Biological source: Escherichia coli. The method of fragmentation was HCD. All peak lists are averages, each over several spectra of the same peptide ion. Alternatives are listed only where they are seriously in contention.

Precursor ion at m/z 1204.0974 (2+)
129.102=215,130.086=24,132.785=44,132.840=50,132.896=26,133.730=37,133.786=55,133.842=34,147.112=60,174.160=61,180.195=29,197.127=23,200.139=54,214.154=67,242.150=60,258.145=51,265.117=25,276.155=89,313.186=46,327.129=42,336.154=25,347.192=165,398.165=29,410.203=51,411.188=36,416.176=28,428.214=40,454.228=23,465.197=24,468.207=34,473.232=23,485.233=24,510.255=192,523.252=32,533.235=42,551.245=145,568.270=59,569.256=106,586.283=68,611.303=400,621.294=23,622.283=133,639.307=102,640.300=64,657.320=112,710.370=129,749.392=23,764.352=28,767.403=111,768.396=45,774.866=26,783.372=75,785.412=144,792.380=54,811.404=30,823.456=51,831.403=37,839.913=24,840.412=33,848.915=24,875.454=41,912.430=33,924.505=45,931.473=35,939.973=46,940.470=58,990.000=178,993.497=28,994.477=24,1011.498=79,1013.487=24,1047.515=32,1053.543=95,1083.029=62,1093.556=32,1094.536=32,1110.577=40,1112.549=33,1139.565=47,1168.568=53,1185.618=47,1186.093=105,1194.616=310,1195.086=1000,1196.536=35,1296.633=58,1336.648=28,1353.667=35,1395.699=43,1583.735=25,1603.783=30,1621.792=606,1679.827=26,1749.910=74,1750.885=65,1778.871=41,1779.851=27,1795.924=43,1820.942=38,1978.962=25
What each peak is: {"y1-H2O": 129.102, "y1-NH3": 130.086, "y1": 147.112, "AK internal": 200.139, "a2": 214.154, "b2": 242.150, "y2-H2O": 258.145, "TY internal": 265.117, "y2": 276.155, "b3": 313.186, "TYA internal": 336.154, "y3": 347.192, "b4-H2O": 410.203, "b4-NH3": 411.188, "b4": 428.214, "TYAE internal": 465.197, "b5-NH3": 468.207, "b5": 485.233, "y4": 510.255, "b6-H2O": 568.270, "b6-NH3": 569.256, "b6": 586.283, "y5": 611.303, "b7-H2O": 639.307, "b7-H2O iso1": 640.300, "b7": 657.320, "y6": 710.370, "b8-H2O": 767.403, "b8-H2O iso1": 768.396, "b8": 785.412, "y7": 823.456, "b16-H2O 2+": 840.412, "y8": 924.505, "b18-H2O 2+": 940.470, "b10-H2O": 993.497, "b10-NH3": 994.477, "y9": 1053.543, "b11-NH3": 1093.556, "b11": 1110.577, "y10": 1168.568, "p-H2O 2+": 1195.086, "b13-H2O": 1336.648, "y15": 1750.885, "b17-H2O": 1778.871, "b17-NH3": 1779.851}
Top candidate: QLADGTAKPEVQ(+0.98)DETLVTYAEK
Est. probability: 0.98
Other contenders: none found
Calculated mass: 2406.1802 Da
Matched intensity: 56%
Bonds covered: 18 of 21
Organism: Escherichia coli